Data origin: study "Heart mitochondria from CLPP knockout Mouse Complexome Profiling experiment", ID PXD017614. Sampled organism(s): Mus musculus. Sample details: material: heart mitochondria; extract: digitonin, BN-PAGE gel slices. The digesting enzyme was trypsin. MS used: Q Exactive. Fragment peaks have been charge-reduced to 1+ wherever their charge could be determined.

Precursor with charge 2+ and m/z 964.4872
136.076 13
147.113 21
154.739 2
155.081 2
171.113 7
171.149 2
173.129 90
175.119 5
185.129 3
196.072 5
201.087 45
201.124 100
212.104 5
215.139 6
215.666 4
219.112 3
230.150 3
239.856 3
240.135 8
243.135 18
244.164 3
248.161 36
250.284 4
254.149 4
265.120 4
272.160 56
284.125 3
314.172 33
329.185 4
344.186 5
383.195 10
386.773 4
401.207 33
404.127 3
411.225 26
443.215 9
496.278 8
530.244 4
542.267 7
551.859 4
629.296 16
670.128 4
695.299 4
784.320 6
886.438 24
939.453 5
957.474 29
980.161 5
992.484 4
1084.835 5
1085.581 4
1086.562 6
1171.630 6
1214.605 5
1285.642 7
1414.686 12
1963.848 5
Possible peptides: {"TVAELEAEKAGTVSMYTK": "99%"}
Mods: none
Elemental formula: C83H138N20O30S
Calculated mass: 1926.9608 Da
Bonds covered: 14 of 17
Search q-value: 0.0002
Taxon: Mus musculus
Order not shown by the fragments: T1-V2, G11-V13
Fragment ions: 136.076 is imm(Y) | 147.113 is y1+ | 171.113 is internal VA | 173.129 is a2+ | 201.087 is internal AE | 201.124 is b2+ | 215.139 is internal EL-CO | 230.150 is y2-H2O+ | 243.135 is internal EL | 244.164 is a3+ | 248.161 is y2+ | 254.149 is b3-H2O+ | 265.120 is internal YT | 272.160 is b3+ | 314.172 is internal AEL | 329.185 is internal AEK | 383.195 is b4-H2O+ | 401.207 is b4+ | 411.225 is y3+ | 443.215 is internal AELE | 496.278 is b5-H2O+ | 542.267 is y4+ | 629.296 is y5+ | 886.438 is y8+ | 939.453 is y9-H2O+ | 957.474 is y9+ | 1085.581 is y10+ | 1214.605 is y11+ | 1285.642 is y12+ | 1414.686 is y13+